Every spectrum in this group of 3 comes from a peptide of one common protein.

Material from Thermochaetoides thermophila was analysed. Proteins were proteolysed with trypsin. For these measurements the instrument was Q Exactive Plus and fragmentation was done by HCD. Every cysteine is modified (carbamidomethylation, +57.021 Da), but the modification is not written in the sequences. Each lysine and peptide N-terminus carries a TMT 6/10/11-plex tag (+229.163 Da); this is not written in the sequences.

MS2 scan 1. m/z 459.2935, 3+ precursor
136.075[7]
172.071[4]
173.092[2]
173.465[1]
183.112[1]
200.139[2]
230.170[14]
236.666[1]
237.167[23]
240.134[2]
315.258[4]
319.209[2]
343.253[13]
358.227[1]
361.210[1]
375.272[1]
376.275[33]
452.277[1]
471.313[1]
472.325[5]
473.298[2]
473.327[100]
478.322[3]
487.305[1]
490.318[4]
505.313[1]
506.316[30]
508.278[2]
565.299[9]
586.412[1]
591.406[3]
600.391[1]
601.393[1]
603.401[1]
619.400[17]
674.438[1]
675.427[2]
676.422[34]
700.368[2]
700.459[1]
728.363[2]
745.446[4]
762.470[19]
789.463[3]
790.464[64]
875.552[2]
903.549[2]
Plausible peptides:
* LYLGNLPK 0.99
Annotated peaks: 376.28 (y(1)) | 473.33 (y(2)) | 237.17 (y(2)²⁺) | 586.41 (y(3)) | 700.46 (y(4)) | 343.25 (b(1)) | 506.32 (b(2)) | 619.40 (b(3)) | 676.42 (b(4)) | 790.46 (b(5)) | 903.55 (b(6)) | 601.39 (b(3)-H2O) | 315.26 (a(1)) | 478.32 (a(2)) | 591.41 (a(3)) | 762.47 (a(5)) | 875.55 (a(6)) | 172.07 (internal GN) | 136.08 (Imm-Y) | 230.17 (intact tag)

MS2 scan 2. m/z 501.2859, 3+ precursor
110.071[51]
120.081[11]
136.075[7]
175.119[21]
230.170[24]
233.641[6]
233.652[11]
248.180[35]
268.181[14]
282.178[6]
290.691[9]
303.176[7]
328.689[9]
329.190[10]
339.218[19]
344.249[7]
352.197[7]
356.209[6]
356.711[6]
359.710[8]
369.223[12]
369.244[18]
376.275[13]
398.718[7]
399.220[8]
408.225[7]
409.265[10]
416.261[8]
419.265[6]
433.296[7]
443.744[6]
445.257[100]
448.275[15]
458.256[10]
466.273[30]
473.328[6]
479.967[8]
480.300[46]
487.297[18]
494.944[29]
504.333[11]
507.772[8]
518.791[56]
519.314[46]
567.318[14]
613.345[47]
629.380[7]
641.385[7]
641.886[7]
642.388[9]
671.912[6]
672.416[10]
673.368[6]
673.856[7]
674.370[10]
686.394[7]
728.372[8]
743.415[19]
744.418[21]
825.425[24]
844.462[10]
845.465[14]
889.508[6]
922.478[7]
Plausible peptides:
* RPPPPDFPPPR 0.99
Annotated peaks: 175.12 (y(1)) | 369.22 (y(3)) | 466.27 (y(4)) | 233.64 (y(4)²⁺) | 613.35 (y(5)) | 728.37 (y(6)) | 825.43 (y(7)) | 922.48 (y(8)) | 290.69 (b(3)²⁺) | 339.22 (b(4)²⁺) | 889.51 (b(6)) | 445.26 (b(6)²⁺) | 518.79 (b(7)²⁺) | 567.32 (b(8)²⁺) | 352.20 (y(3)-NH3) | 233.65 (b(2)-NH3²⁺) | 282.18 (b(3)-NH3²⁺) | 120.08 (Imm-F) | 230.17 (intact tag)

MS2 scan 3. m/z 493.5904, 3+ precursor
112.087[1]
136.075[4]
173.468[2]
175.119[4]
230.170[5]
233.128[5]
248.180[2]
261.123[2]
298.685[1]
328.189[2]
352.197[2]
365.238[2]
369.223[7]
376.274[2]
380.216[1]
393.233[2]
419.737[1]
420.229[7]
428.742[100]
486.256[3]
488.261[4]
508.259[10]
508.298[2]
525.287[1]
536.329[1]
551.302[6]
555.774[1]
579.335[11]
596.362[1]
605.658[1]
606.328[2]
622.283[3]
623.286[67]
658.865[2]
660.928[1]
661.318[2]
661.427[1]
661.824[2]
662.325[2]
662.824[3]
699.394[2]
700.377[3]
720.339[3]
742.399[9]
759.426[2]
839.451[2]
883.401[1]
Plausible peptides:
* YDDPYARPPR 0.99
Annotated peaks: 175.12 (y(1)) | 369.22 (y(3)) | 596.36 (y(5)) | 298.69 (y(5)²⁺) | 759.43 (y(6)) | 380.22 (y(6)²⁺) | 428.74 (y(7)²⁺) | 486.26 (y(8)²⁺) | 393.23 (b(1)) | 508.26 (b(2)) | 623.29 (b(3)) | 720.34 (b(4)) | 883.40 (b(5)) | 555.77 (b(7)²⁺) | 352.20 (y(3)-NH3) | 508.30 (y(4)-NH3) | 579.34 (y(5)-NH3) | 742.40 (y(6)-NH3) | 839.45 (y(7)-NH3) | 420.23 (y(7)-NH3²⁺) | 365.24 (a(1)) | 233.13 (internal PY-CO) | 261.12 (internal PY) | 488.26 (internal PYAR) | 112.09 (Imm-R-NH3) | 136.08 (Imm-Y) | 230.17 (intact tag)

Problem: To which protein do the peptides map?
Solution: Splicing factor srp2-like protein (CTHT_0043780, G0S8X5, Chaetomium thermophilum).

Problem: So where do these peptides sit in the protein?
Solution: LYLGNLPK (10-17), YDDPYARPPR (254-263), RPPPPDFPPPR (281-291).

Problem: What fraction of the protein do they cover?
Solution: Covered: 29 of 307 residues = 9%.